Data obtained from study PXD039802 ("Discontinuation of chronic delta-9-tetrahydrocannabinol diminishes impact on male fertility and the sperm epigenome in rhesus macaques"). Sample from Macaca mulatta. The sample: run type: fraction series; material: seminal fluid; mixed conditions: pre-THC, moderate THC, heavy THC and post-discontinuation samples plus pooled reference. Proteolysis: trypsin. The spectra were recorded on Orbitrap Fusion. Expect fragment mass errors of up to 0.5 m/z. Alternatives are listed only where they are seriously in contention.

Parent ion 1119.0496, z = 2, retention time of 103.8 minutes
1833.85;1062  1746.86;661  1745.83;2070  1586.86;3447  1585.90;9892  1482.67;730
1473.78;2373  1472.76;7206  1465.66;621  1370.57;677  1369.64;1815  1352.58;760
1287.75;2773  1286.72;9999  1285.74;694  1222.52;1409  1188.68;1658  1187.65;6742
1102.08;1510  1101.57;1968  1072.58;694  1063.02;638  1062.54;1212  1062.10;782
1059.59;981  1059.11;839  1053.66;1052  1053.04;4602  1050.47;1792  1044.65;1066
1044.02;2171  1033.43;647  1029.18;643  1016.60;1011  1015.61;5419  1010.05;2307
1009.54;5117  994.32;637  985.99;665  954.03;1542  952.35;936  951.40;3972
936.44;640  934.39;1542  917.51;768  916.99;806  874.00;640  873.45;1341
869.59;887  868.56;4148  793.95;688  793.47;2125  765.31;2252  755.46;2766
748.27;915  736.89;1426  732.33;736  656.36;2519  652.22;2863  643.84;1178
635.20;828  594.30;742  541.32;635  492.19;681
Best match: (tmtpro)-VHDVLFGDVWLC(cam)SGQSN
Estimated confidence: confident, 99%
Chemical formula: C93[13C]7H150N24[15N]2O30S; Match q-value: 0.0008
Ions assigned:
1833.85;1062[y16]  1746.86;661[b12+i]  1745.83;2070[b12]  1586.86;3447[b11+i]  1585.90;9892[b11]  1482.67;730[y13]
1473.78;2373[b10+i]  1472.76;7206[b10]  1465.66;621[y13-NH3]  1370.57;677[y12+i]  1369.64;1815[y12]  1352.58;760[y12-NH3]
1287.75;2773[b9+i]  1286.72;9999[b9]  1285.74;694[?]  1222.52;1409[y11]  1188.68;1658[b8+i]  1187.65;6742[b8]
1102.08;1510[?]  1101.57;1968[?]  1072.58;694[b7]  1063.02;638[?]  1062.54;1212[?]  1062.10;782[?]
1059.59;981[?]  1059.11;839[?]  1053.66;1052[?]  1053.04;4602[b16²⁺]  1050.47;1792[y9]  1044.65;1066[a7]
1044.02;2171[?]  1033.43;647[y9-NH3]  1029.18;643[?]  1016.60;1011[b6+i]  1015.61;5419[b6]  1010.05;2307[?]
1009.54;5117[b15²⁺]  994.32;637[?]  985.99;665[?]  954.03;1542[?]  952.35;936[y8+i]  951.40;3972[y8]
936.44;640[?]  934.39;1542[y8-NH3]  917.51;768[?]  916.99;806[b13²⁺]  874.00;640[?]  873.45;1341[b12²⁺]
869.59;887[b5+i]  868.56;4148[b5]  793.95;688[?]  793.47;2125[b11²⁺]  765.31;2252[y7]  755.46;2766[b4]
748.27;915[y7-NH3]  736.89;1426[b10²⁺]  732.33;736[?]  656.36;2519[b3]  652.22;2863[y6]  643.84;1178[b9²⁺]
635.20;828[y6-NH3]  594.30;742[b8²⁺]  541.32;635[b2]  492.19;681[y5]